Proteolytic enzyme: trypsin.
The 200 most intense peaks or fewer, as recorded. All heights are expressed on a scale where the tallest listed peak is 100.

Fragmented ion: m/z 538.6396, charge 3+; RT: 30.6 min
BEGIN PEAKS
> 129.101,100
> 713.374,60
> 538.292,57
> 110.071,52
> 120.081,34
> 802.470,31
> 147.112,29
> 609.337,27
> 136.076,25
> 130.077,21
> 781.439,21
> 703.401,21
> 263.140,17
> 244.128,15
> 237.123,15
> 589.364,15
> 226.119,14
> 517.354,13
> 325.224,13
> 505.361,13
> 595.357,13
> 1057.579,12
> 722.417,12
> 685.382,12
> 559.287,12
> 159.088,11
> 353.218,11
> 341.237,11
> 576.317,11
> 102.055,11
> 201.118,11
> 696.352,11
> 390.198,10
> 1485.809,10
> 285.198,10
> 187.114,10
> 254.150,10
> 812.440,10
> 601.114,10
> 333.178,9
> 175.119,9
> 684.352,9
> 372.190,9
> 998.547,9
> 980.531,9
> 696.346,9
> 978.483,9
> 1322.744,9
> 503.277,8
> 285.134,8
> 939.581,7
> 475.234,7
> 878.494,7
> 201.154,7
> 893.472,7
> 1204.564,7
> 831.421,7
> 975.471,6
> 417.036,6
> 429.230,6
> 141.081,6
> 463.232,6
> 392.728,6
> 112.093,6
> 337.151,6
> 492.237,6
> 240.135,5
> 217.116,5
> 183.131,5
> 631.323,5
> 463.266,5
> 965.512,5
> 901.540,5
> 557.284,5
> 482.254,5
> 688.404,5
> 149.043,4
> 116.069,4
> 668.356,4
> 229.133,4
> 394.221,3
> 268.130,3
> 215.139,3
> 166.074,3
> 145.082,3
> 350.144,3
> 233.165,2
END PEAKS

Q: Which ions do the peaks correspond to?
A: 147.11 [y1+ +K] | 390.20 [y3+ +EN] | 503.28 [y4+ +I] | 703.40 [y6+ +SL] | 802.47 [y7+ +V] | 901.54 [y8+ +V] | 1322.74 [y12+] | 1485.81 [y13+ +Y] | 576.32 [b5+] | 713.37 [b6+ +H] | 812.44 [b7+ +V] | 998.55 [b9+ +VS] | 129.10 [y1-H2O+] | 244.13 [y2-NH3+] | 372.19 [y3-H2O+] | 685.38 [y6-H2O+] | 392.73 [y7-H2O++] | 559.29 [b5-NH3+] | 696.35 [b6-NH3+] | 980.53 [b9-H2O+] | 102.06 [Imm-E] | 110.07 [Imm-H] | 136.08 [Imm-Y]

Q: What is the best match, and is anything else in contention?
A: KYGLNHVVSLIENK, probability 99%

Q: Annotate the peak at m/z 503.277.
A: Peak at m/z 503.277, assigned y4+: the last 4 residues (IENK), charge 1+.